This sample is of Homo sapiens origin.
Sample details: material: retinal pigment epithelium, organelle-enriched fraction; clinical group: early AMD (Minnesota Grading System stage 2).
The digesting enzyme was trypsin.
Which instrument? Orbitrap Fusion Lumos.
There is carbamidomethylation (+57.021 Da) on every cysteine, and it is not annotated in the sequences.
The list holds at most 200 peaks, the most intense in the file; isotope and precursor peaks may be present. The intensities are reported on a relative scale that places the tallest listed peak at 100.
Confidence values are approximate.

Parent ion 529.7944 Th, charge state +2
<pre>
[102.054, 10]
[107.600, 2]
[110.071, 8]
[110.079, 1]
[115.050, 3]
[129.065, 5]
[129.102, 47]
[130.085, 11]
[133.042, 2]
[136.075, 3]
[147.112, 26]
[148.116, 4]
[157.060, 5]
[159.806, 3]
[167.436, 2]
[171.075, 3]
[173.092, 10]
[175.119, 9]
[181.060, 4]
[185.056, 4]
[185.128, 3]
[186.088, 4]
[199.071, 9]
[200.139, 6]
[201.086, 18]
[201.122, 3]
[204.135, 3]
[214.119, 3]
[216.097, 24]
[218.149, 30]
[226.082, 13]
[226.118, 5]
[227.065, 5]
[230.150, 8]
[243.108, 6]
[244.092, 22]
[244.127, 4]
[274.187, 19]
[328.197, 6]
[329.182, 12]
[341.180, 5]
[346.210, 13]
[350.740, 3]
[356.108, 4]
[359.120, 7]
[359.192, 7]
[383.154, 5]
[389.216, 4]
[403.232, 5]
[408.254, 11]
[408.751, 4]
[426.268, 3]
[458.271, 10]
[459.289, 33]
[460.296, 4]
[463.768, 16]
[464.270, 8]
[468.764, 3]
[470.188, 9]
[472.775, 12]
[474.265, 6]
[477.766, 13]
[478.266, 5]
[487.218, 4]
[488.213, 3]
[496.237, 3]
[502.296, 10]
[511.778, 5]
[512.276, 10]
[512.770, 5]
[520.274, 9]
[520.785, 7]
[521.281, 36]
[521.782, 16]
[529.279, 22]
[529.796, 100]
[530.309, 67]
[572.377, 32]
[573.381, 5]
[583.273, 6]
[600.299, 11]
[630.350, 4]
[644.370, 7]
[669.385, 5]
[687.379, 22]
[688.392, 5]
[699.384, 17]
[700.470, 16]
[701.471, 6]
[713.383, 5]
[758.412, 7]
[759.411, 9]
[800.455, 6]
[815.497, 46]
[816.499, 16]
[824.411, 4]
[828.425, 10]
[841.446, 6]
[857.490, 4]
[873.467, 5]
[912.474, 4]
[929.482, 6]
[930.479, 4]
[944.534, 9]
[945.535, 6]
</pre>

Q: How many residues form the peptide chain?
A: A total of 9 residues.

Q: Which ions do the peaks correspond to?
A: 102.054 imm. E | 129.102 y(1)-H2O | 130.085 y(1)-NH3 | 147.112 y(1) | 148.116 y(1) M+1 | 200.139 y(2)-H2O | 201.122 y(2)-NH3 | 216.097 a(2) | 218.149 y(2) | 226.082 b(2)-H2O | 227.065 b(2)-NH3 | 230.150 y(4)^2 | 244.092 b(2) | 244.127 DK internal | 328.197 y(3)-H2O | 329.182 y(3)-NH3 | 346.210 y(3) | 350.740 y(6)^2 | 359.120 b(3) | 408.254 y(7)^2 | 426.268 LLQA internal | 459.289 y(4) | 460.296 y(4) M+1 | 463.768 y(8)-H2O^2 | 464.270 y(8)-H2O^2 M+1 | 470.188 b(4)-NH3 | 472.775 y(8)^2 | 487.218 b(4) | 520.785 precursor-H2O^2 | 521.281 precursor-NH3^2 | 521.782 precursor-NH3^2 M+1 | 529.796 precursor^2 | 572.377 y(5) | 573.381 y(5) M+1 | 583.273 b(5)-NH3 | 600.299 b(5) | 700.470 y(6) | 701.471 y(6) M+1 | 713.383 b(6) | 815.497 y(7) | 816.499 y(7) M+1 | 824.411 b(7)-NH3 | 841.446 b(7) | 912.474 b(8) | 944.534 y(8) | 945.535 y(8) M+1

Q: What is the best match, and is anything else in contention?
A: NEDKLLQAK
Conf.: confident, 99%

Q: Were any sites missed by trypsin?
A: The peptide has 1, after K4.

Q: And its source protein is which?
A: 3-ketodihydrosphingosine reductase (KDSR, Q06136), residues 65 to 73.

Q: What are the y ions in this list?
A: y1, y2, y3, y4, y5, y6, y7 and y8.

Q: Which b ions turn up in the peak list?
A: b2, b3, b4, b5, b6, b7 and b8.